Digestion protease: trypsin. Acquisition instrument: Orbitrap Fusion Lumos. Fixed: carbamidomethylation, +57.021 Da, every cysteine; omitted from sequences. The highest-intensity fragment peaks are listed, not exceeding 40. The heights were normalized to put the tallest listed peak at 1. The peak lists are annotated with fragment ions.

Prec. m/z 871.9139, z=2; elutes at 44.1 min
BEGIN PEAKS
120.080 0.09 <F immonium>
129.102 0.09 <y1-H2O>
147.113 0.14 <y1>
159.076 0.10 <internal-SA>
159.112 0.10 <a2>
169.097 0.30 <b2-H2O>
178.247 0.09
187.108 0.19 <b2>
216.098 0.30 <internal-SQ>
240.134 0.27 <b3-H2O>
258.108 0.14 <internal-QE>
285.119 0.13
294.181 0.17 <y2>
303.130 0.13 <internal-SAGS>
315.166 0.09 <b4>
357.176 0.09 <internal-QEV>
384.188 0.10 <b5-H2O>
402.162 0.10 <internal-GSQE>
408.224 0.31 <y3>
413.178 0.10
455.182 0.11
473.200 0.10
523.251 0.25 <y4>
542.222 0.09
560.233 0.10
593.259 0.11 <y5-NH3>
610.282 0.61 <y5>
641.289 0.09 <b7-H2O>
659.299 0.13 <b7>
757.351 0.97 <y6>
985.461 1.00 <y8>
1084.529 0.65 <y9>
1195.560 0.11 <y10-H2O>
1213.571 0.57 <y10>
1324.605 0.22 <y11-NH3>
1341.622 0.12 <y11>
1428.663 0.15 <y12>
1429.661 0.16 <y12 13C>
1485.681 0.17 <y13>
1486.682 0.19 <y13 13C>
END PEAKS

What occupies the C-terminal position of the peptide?
K = lysine.

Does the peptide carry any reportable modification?
No.

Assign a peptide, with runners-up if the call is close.
1. VSAGSQEVDIFSDNFK (99%)

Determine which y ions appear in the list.
y1, y2, y3, y4, y5, y6, y8, y9, y10, y11, y12 and y13.

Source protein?
Cell envelope biogenesis protein OmpA (CTM58_01800, A0A2M8TSQ5), residues 703 to 718; the same sequence is also encoded elsewhere (other genes: 10).

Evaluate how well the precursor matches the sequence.
Calculated m/z 871.9152 implies an error of -1.5 ppm.

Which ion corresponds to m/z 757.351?
m/z 757.351, ion y6, the last 6 residues (FSDNFK), charge 1+.